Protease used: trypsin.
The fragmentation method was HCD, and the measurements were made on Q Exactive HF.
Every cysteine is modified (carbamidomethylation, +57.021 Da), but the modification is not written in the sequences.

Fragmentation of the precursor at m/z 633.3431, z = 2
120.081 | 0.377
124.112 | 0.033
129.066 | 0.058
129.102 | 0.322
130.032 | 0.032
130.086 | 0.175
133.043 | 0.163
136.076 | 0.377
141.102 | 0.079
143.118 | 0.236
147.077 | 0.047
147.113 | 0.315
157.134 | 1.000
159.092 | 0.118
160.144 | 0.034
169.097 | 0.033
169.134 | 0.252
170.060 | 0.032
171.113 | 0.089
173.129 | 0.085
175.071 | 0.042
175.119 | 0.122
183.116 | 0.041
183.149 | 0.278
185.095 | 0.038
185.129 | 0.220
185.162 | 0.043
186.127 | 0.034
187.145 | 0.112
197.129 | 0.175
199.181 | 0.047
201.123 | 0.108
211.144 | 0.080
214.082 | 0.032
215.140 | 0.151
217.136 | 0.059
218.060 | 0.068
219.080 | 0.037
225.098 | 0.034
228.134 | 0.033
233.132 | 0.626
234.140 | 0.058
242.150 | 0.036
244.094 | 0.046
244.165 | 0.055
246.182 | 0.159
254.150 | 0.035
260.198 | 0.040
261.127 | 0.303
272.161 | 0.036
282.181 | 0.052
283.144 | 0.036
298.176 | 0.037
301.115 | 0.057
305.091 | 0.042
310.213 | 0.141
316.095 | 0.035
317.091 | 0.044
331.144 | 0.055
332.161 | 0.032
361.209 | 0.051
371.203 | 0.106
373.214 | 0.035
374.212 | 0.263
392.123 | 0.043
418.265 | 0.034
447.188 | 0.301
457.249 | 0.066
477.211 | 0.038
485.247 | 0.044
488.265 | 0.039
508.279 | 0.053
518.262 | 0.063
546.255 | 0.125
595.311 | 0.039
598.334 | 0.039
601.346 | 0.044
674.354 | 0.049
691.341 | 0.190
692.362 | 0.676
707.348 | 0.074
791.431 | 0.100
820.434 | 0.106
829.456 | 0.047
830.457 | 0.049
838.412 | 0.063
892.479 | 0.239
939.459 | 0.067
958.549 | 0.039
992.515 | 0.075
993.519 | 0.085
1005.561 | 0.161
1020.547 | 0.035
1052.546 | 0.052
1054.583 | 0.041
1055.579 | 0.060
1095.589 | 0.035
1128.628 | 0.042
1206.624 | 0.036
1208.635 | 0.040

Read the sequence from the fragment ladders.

With m/z 633.3431 and charge 2+, the precursor has a neutral mass of 1264.672 Da.

y fragments, read from the C-terminus, starting with one water and one proton (19.018):
y1 147.113: +128.095 = K
y2 246.182: +99.069 = V
y3 361.209: +115.027 = D
y4 508.279: +147.070 = F
y5 595.311: +87.032 = S
y6 692.362: +97.051 = P
y7 791.431: +99.069 = V
y8 892.479: +101.048 = T
y9 1005.561: +113.082 = L/I
From the final y ion to the whole peptide (MH+): 260.12 = perhaps L/I + M(+15.99), or P + Y (order unknown)

b ladder from the N-terminus, baseline proton = 1.007:
b2 261.127: +260.120 = perhaps L/I + M(+15.99), or P + Y (order unknown)
b3 374.212: +113.085 = L/I

Putting the steps together: (260.120 Da)LTVPSFDVK. This is not a full sequence. Read L as L or I.

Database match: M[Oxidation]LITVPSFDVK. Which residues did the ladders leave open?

The gap of 260.120 is M[Oxidation]L, calculated 260.119.
The whole peptide comes to 1264.674 Da, against 1264.672 measured.

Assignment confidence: 99%
Assignments: y6 (692.36), a2 (233.13), Imm-F (120.08), y1-H2O (129.10), y1 (147.11), b2 (261.13), internal PSFD (447.19), b3 (374.21), y8 (892.48), y1-NH3 (130.09), b2-CH4SO (197.13), y9 (1005.56), y2 (246.18), b3-CH4SO (310.21), internal PSFDV (546.26), y7 (791.43), b4-H2O (457.25), b10-CH4SO (1055.58), y4 (508.28), y3 (361.21), y6-H2O (674.35), precursor-CH4SO++ (601.35), y5 (595.31), internal TVP (298.18), internal PSF (332.16)